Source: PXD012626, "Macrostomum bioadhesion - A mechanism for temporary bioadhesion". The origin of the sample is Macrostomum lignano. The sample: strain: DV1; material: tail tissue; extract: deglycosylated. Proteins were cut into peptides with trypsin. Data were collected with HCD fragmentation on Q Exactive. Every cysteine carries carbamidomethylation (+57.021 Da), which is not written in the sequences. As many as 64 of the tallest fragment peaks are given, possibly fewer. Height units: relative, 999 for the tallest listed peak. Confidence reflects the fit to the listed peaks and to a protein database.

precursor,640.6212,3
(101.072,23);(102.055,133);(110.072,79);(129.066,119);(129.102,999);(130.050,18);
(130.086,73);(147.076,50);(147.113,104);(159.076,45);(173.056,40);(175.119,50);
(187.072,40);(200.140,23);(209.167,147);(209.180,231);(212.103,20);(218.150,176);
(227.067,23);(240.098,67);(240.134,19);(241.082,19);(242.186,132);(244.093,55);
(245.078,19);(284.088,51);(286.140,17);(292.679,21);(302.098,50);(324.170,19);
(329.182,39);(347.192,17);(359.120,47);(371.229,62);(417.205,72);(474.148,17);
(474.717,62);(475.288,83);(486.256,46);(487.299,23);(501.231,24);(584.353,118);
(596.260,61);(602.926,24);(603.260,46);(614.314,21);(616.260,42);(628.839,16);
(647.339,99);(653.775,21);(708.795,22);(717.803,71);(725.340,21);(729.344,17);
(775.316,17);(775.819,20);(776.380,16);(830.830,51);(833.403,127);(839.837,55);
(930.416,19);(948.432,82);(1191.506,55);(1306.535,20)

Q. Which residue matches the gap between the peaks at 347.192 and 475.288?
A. A gap of 128.096 fits lysine (K), residue mass 128.095.

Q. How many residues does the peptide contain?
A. The peptide has 19 residues.

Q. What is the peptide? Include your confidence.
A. LKEDGADGGEDGEGDKEAK
Match confidence: 99%

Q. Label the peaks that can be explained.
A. y1 (147.11), y2 (218.15), y3 (347.19), y4 (475.29), y6 (647.34), y6^2 (324.17), y7 (776.38), y8 (833.40), y8^2 (417.21), y9 (948.43), y9^2 (474.72), y12 (1191.51), y12^2 (596.26), y13 (1306.54), y13^2 (653.78), y15^2 (717.80), y16^2 (775.32), y17^2 (839.84), y18^3 (602.93), b2 (242.19), b3 (371.23), b4 (486.26), b6 (614.31), b7 (729.34), y1-H2O (129.10), y1-NH3 (130.09), y2-H2O (200.14), y3-H2O (329.18), y9-H2O (930.42), y15-H2O^2 (708.80), y17-H2O^2 (830.83), internal DGA (244.09), internal EDG-H2O (284.09), internal EDG (302.10), internal DGAD (359.12), imm. E (102.06), y18^3+i (603.26), y16^2+i (775.82)